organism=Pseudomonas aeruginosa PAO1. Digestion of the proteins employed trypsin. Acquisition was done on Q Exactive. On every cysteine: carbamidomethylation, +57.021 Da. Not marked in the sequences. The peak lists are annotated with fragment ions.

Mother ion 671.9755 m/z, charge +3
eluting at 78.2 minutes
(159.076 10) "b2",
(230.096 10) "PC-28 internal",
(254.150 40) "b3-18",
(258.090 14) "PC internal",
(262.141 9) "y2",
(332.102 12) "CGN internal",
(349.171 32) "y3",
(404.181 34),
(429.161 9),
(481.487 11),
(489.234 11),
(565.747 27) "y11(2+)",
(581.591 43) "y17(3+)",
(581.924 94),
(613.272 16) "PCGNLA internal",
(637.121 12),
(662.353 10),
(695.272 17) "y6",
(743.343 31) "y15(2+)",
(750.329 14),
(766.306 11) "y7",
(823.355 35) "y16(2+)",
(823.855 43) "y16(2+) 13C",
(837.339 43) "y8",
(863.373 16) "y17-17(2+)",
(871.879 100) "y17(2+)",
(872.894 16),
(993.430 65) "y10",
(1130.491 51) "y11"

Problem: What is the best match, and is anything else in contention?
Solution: GTLPCGNLAHGVAACGESDK [0.99]